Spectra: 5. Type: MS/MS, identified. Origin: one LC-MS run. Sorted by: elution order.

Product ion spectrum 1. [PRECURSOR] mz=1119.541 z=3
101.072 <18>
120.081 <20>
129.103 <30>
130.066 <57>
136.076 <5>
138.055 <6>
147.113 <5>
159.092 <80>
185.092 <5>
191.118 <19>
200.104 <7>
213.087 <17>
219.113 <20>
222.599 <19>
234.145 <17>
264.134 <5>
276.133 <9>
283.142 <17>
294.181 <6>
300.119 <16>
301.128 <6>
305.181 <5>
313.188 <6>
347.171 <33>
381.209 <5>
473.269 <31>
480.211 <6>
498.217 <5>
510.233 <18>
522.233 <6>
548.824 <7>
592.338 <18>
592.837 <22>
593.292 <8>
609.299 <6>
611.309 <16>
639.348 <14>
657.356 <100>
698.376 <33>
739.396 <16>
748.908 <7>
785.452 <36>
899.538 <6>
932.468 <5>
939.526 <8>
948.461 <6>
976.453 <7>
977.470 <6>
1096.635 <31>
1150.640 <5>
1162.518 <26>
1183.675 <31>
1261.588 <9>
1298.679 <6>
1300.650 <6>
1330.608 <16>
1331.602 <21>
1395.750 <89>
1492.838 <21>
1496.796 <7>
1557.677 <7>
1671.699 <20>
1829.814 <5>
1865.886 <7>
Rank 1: [+42.0106]-FQYVETHGEVC[+57.0215]PANWTPDSPTIKPSPAASK, probability 90%
Modified residues: acetylation on the N-terminus and carbamidomethylation on C11
Explained intensity: 60%
Backbone bonds with an ion: 10 of 29
Assignments:
101.072 <18> Q immonium
120.081 <20> F immonium
129.103 <30> y_1-18
130.066 <57> ?
136.076 <5> Y immonium
138.055 <6> ?
147.113 <5> y_1
159.092 <80> W immonium
185.092 <5> int SP
191.118 <19> ?
200.104 <7> ?
213.087 <17> int PD
219.113 <20> ?
222.599 <19> ?
234.145 <17> y_2
264.134 <5> ?
276.133 <9> ?
283.142 <17> int PAN
294.181 <6> ?
300.119 <16> int PDS
301.128 <6> int NW
305.181 <5> y_3
313.188 <6> int KPS
347.171 <33> ?
381.209 <5> ?
473.269 <31> y_5
480.211 <6> ?
498.217 <5> int PDSPT
510.233 <18> ?
522.233 <6> ?
548.824 <7> y_11^2+
592.338 <18> y_12^2+
592.837 <22> y_12^2+ isotope
593.292 <8> ?
609.299 <6> ?
611.309 <16> ?
639.348 <14> y_7-18
657.356 <100> y_7
698.376 <33> y_14^2+
739.396 <16> ?
748.908 <7> y_15^2+
785.452 <36> y_8
899.538 <6> ?
932.468 <5> ?
939.526 <8> ?
948.461 <6> ?
976.453 <7> ?
977.470 <6> ?
1096.635 <31> y_11
1150.640 <5> ?
1162.518 <26> ?
1183.675 <31> y_12
1261.588 <9> ?
1298.679 <6> ?
1300.650 <6> ?
1330.608 <16> ?
1331.602 <21> ?
1395.750 <89> y_14
1492.838 <21> ?
1496.796 <7> y_15
1557.677 <7> ?
1671.699 <20> ?
1829.814 <5> ?
1865.886 <7> ?

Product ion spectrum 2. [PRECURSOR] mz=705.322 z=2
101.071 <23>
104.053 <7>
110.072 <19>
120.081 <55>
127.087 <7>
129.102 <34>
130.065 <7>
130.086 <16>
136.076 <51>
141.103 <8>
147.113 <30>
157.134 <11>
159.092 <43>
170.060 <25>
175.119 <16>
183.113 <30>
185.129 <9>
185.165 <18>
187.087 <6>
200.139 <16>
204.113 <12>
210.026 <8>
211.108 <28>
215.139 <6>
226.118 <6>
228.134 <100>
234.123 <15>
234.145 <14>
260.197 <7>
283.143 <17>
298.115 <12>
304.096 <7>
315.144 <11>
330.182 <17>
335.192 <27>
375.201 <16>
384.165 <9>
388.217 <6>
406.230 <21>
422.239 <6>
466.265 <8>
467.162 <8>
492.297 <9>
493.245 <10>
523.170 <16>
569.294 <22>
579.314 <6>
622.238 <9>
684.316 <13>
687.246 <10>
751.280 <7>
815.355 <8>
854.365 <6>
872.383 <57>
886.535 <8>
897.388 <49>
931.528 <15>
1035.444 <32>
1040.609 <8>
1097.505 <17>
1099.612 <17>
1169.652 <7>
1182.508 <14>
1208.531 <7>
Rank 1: LNFYGMDYATSK, probability 99%
Modified residues: none
Explained intensity: 52%
Backbone bonds with an ion: 10 of 11
Assignments:
101.071 <23> ?
104.053 <7> M immonium
110.072 <19> ?
120.081 <55> F immonium
127.087 <7> ?
129.102 <34> y_1-18
130.065 <7> ?
130.086 <16> y_1-17
136.076 <51> Y immonium
141.103 <8> ?
147.113 <30> y_1
157.134 <11> ?
159.092 <43> ?
170.060 <25> ?
175.119 <16> ?
183.113 <30> ?
185.129 <9> ?
185.165 <18> ?
187.087 <6> ?
200.139 <16> a_2
204.113 <12> ?
210.026 <8> ?
211.108 <28> b_2-17
215.139 <6> ?
226.118 <6> ?
228.134 <100> b_2
234.123 <15> ?
234.145 <14> y_2
260.197 <7> ?
283.143 <17> ?
298.115 <12> ?
304.096 <7> int GMD
315.144 <11> ?
330.182 <17> ?
335.192 <27> y_3
375.201 <16> b_3
384.165 <9> ?
388.217 <6> y_4-18
406.230 <21> y_4
422.239 <6> ?
466.265 <8> ?
467.162 <8> int YGMD
492.297 <9> ?
493.245 <10> ?
523.170 <16> ?
569.294 <22> y_5
579.314 <6> ?
622.238 <9> ?
684.316 <13> y_6
687.246 <10> ?
751.280 <7> ?
815.355 <8> y_7
854.365 <6> y_8-18
872.383 <57> y_8
886.535 <8> ?
897.388 <49> ?
931.528 <15> ?
1035.444 <32> y_9
1040.609 <8> ?
1097.505 <17> ?
1099.612 <17> ?
1169.652 <7> ?
1182.508 <14> y_10
1208.531 <7> ?

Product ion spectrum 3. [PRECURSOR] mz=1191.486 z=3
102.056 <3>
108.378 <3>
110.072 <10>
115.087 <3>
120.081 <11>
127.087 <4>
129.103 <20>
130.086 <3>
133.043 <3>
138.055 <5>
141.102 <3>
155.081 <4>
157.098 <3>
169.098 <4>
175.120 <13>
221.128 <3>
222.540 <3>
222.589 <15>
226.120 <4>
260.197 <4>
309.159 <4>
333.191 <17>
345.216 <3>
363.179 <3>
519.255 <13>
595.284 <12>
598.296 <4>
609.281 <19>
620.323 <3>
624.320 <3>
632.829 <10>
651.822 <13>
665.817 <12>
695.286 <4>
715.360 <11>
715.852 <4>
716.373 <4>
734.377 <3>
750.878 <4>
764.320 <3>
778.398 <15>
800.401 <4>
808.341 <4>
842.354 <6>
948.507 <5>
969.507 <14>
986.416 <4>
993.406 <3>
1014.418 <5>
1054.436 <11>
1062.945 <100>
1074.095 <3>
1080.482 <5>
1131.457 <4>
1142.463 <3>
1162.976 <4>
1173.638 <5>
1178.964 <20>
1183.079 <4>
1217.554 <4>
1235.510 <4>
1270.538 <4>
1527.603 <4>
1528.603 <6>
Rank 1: [+43.0058]-C[+57.0215]PAGTFGPSC[+57.0215]LPC[+57.0215]PGGTERPC[+57.0215]GGYGQC[+57.0215]EGEGTR, probability 90%
Modified residues: carbamylation on the N-terminus, carbamidomethylation on C1, carbamidomethylation on C10, carbamidomethylation on C13, carbamidomethylation on C21 and carbamidomethylation on C27
Explained intensity: 41%
Backbone bonds with an ion: 9 of 32
Assignments:
102.056 <3> E immonium
108.378 <3> ?
110.072 <10> ?
115.087 <3> ?
120.081 <11> F immonium
127.087 <4> ?
129.103 <20> ?
130.086 <3> ?
133.043 <3> C(cam) immonium
138.055 <5> ?
141.102 <3> ?
155.081 <4> ?
157.098 <3> ?
169.098 <4> ?
175.120 <13> y_1
221.128 <3> ?
222.540 <3> ?
222.589 <15> ?
226.120 <4> int PAG
260.197 <4> ?
309.159 <4> ?
333.191 <17> y_3
345.216 <3> ?
363.179 <3> ?
519.255 <13> y_5
595.284 <12> ?
598.296 <4> int PGGTER
609.281 <19> ?
620.323 <3> ?
624.320 <3> ?
632.829 <10> ?
651.822 <13> ?
665.817 <12> ?
695.286 <4> ?
715.360 <11> ?
715.852 <4> ?
716.373 <4> ?
734.377 <3> ?
750.878 <4> ?
764.320 <3> ?
778.398 <15> ?
800.401 <4> ?
808.341 <4> y_7
842.354 <6> y_15^2+
948.507 <5> ?
969.507 <14> ?
986.416 <4> ?
993.406 <3> y_9
1014.418 <5> y_19^2+
1054.436 <11> y_20-17^2+
1062.945 <100> y_20^2+
1074.095 <3> ?
1080.482 <5> ?
1131.457 <4> ?
1142.463 <3> ?
1162.976 <4> ?
1173.638 <5> ?
1178.964 <20> ?
1183.079 <4> ?
1217.554 <4> ?
1235.510 <4> ?
1270.538 <4> b_12-18
1527.603 <4> y_14
1528.603 <6> y_14 isotope

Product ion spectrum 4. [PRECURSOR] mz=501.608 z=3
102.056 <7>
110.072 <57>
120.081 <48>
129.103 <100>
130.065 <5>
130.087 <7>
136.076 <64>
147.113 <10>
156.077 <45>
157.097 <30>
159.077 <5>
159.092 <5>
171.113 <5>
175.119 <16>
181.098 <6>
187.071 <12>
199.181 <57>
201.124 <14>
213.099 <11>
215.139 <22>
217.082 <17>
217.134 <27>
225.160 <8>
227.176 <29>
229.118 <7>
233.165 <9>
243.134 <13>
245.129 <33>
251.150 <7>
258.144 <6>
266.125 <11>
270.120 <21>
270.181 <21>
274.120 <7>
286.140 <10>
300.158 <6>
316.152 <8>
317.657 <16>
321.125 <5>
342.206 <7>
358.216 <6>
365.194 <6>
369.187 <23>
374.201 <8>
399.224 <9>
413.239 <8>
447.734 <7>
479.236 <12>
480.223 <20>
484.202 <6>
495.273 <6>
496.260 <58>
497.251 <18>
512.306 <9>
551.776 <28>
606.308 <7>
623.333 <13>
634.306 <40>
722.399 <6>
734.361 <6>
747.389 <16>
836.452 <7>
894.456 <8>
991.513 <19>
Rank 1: GVLLEPFIHQVGGH, probability 99%
Modified residues: none
Explained intensity: 74%
Backbone bonds with an ion: 11 of 13
Assignments:
102.056 <7> E immonium
110.072 <57> H immonium
120.081 <48> F immonium
129.103 <100> a_2
130.065 <5> ?
130.087 <7> ?
136.076 <64> ?
147.113 <10> ?
156.077 <45> y_1
157.097 <30> b_2
159.077 <5> ?
159.092 <5> ?
171.113 <5> ?
175.119 <16> ?
181.098 <6> ?
187.071 <12> ?
199.181 <57> int LL-28
201.124 <14> ?
213.099 <11> y_2
215.139 <22> int LE-28
217.082 <17> ?
217.134 <27> int PF-28
225.160 <8> ?
227.176 <29> int LL
229.118 <7> ?
233.165 <9> ?
243.134 <13> int LE
245.129 <33> int PF
251.150 <7> int IH
258.144 <6> ?
266.125 <11> int HQ
270.120 <21> y_3
270.181 <21> b_3
274.120 <7> ?
286.140 <10> ?
300.158 <6> ?
316.152 <8> ?
317.657 <16> y_6^2+
321.125 <5> ?
342.206 <7> ?
358.216 <6> int PFI
365.194 <6> int HQV
369.187 <23> y_4
374.201 <8> y_7^2+
399.224 <9> ?
413.239 <8> ?
447.734 <7> y_8^2+
479.236 <12> ?
480.223 <20> y_5-17
484.202 <6> ?
495.273 <6> int PFIH
496.260 <58> y_9^2+
497.251 <18> y_5
512.306 <9> b_5
551.776 <28> y_10-18^2+
606.308 <7> ?
623.333 <13> int PFIHQ
634.306 <40> y_6
722.399 <6> int PFIHQV
734.361 <6> ?
747.389 <16> y_7
836.452 <7> ?
894.456 <8> y_8
991.513 <19> y_9

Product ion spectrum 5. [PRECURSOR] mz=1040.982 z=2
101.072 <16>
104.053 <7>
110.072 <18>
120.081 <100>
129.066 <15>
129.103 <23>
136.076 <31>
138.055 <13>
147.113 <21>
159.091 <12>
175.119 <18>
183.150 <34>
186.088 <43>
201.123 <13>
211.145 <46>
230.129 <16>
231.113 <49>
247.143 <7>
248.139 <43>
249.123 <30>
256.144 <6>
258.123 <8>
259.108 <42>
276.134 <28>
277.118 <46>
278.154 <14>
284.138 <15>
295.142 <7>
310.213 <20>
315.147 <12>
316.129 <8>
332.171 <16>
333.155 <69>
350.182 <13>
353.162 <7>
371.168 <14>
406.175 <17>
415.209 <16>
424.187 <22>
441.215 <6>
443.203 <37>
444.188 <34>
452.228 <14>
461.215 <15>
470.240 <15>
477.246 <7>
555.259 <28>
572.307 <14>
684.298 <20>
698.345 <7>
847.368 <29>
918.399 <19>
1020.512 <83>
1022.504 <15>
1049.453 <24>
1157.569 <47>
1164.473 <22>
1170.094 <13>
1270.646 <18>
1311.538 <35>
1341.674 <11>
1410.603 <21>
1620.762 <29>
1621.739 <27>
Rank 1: QFGQPLVFDMAYENYMK, probability 99%
Modified residues: none
Explained intensity: 61%
Backbone bonds with an ion: 14 of 16
Assignments:
101.072 <16> a_1
104.053 <7> M immonium
110.072 <18> ?
120.081 <100> F immonium
129.066 <15> ?
129.103 <23> y_1-18
136.076 <31> Y immonium
138.055 <13> ?
147.113 <21> y_1
159.091 <12> ?
175.119 <18> ?
183.150 <34> int PL-28
186.088 <43> int GQ
201.123 <13> ?
211.145 <46> int PL
230.129 <16> ?
231.113 <49> ?
247.143 <7> int VF
248.139 <43> a_2
249.123 <30> ?
256.144 <6> ?
258.123 <8> b_2-18
259.108 <42> b_2-17
276.134 <28> b_2
277.118 <46> ?
278.154 <14> y_2
284.138 <15> ?
295.142 <7> ?
310.213 <20> int PLV
315.147 <12> b_3-18
316.129 <8> b_3-17
332.171 <16> ?
333.155 <69> b_3
350.182 <13> ?
353.162 <7> ?
371.168 <14> ?
406.175 <17> ?
415.209 <16> ?
424.187 <22> y_3-17
441.215 <6> y_3
443.203 <37> b_4-18
444.188 <34> b_4-17
452.228 <14> ?
461.215 <15> b_4
470.240 <15> ?
477.246 <7> ?
555.259 <28> y_4
572.307 <14> int PLVFD
684.298 <20> y_5
698.345 <7> ?
847.368 <29> y_6
918.399 <19> y_7
1020.512 <83> ?
1022.504 <15> ?
1049.453 <24> y_8
1157.569 <47> ?
1164.473 <22> y_9
1170.094 <13> ?
1270.646 <18> ?
1311.538 <35> y_10
1341.674 <11> ?
1410.603 <21> y_11
1620.762 <29> y_13
1621.739 <27> ?

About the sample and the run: Sample origin: Homo sapiens. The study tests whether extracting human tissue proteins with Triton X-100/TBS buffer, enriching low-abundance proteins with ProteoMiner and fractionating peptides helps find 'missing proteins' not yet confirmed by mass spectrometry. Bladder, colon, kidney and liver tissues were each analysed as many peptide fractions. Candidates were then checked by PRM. Sample conditions: material: kidney tissue; method: LC-MS/MS, Q Exactive HF. Fragmentation | HCD.